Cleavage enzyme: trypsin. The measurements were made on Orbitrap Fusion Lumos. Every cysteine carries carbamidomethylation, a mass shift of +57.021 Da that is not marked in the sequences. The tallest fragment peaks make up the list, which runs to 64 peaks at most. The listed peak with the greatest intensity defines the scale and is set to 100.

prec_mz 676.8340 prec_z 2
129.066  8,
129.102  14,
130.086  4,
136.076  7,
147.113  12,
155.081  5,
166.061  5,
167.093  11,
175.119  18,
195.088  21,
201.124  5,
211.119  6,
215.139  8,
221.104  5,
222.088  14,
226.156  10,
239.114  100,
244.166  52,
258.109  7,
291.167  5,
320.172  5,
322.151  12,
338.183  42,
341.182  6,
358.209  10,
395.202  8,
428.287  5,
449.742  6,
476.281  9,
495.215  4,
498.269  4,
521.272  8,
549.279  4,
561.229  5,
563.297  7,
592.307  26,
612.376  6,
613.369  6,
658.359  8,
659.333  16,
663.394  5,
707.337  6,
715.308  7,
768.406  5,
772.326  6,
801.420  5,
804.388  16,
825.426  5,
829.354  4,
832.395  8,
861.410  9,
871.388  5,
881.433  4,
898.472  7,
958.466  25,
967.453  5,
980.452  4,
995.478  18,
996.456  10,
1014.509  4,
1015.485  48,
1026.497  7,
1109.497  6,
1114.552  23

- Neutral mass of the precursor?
  Using (m/z − 1.00728) × 2, the mass is 1351.653 Da.

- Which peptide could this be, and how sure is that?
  {"THVGPGPN[Deamidated]AYNPK": "secure, 99%"}

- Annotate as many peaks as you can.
  y1 = 147.113 | y2 = 244.166 | y3 = 358.209 | y4 = 521.272 | y5 = 592.307 | y6 = 707.337 | y7 = 804.388 | y8 = 861.410 | y9 = 958.466 | y10 = 1015.485 | y11 = 1114.552 | b2 = 239.114 | b3 = 338.183 | b4 = 395.202 | b6 = 549.279 | b9 = 832.395 | b11 = 1109.497 | y1-H2O = 129.102 | y1-NH3 = 130.086 | y2-H2O = 226.156 | y3-NH3 = 341.182 | b2-H2O = 221.104 | b3-H2O = 320.172 | a2 = 211.119 | internal GP = 155.081 | internal PN[Deamidated]AYN = 561.229 | imm Y = 136.076

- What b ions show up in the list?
  b2, b3, b4, b6, b9 and b11.

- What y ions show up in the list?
  y1, y2, y3, y4, y5, y6, y7, y8, y9, y10 and y11.